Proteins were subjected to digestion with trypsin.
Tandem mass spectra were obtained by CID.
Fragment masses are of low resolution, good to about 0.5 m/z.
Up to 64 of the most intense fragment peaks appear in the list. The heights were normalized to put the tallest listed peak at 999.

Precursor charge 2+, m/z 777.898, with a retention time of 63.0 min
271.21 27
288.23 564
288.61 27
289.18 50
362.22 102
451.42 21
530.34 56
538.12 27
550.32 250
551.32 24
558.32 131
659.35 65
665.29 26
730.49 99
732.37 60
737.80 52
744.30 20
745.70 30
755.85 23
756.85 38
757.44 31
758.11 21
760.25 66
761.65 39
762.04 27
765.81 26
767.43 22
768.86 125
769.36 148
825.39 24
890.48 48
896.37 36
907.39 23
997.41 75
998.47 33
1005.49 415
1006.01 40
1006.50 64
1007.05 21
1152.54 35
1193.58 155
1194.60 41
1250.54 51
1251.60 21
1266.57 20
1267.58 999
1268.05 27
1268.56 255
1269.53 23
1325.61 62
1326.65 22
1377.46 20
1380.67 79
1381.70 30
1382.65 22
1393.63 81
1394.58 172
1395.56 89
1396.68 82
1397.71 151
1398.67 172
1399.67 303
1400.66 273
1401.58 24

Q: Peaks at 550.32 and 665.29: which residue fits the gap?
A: With a residue mass of 115.03, aspartate (D) matches the gap of 114.97.

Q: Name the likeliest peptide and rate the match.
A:
1) (+304.21)-GPVTAC(+57.02)DFDLR (99%)

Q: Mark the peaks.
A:
y(2)-NH3: 271.21
y(2): 288.23
b(1): 362.22
a(3): 530.34
y(4): 550.32
y(4) isotope: 551.32
b(3): 558.32
b(4): 659.35
y(5): 665.29
b(5): 730.49
precursor-H2O++: 768.86
y(6): 825.39
b(6): 890.48
y(7): 896.37
y(8): 997.41
y(8) isotope: 998.47
b(7): 1005.49
b(8): 1152.54
y(10): 1193.58
y(10) isotope: 1194.60
b(9): 1267.58
b(10): 1380.67
b(10) isotope: 1381.70